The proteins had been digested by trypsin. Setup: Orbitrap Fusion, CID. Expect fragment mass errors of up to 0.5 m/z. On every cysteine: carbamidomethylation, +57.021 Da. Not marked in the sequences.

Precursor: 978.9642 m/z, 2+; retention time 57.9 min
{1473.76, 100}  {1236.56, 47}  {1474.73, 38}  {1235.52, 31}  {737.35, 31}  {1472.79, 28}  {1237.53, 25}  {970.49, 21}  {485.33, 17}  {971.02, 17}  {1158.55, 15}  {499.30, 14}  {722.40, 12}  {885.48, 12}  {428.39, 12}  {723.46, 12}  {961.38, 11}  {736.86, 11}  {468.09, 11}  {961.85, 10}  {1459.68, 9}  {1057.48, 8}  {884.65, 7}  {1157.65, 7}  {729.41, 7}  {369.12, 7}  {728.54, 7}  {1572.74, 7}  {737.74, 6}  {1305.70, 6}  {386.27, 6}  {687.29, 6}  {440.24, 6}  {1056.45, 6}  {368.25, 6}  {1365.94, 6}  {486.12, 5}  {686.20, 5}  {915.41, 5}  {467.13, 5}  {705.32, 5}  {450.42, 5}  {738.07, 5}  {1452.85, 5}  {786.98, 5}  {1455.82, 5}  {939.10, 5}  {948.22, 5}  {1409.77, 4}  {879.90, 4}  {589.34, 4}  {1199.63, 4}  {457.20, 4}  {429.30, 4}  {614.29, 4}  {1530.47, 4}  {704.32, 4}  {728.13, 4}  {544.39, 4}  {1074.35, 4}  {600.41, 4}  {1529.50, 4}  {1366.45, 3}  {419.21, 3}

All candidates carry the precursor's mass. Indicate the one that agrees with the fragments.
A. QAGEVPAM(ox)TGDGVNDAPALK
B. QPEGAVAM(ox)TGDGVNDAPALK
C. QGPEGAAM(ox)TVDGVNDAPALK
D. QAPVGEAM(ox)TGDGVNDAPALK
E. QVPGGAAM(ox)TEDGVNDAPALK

Candidate A. A count of matched b and y ions gives 14 for A, 11 for B, 9 for C, 10 for D and 7 for E.

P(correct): 99%
Identified fragments: 428.39 [y4] | 499.30 [y5] | 614.29 [y6] | 728.54 [y7] | 884.65 [y9] | 1157.65 [y12] | 1472.79 [y15] | 737.35 [y15^2] | 386.27 [b4] | 485.33 [b5] | 1455.82 [y15-NH3] | 368.25 [b4-H2O] | 369.12 [b4-NH3] | 1056.45 [b11-NH3] | 429.30 [y4 13C]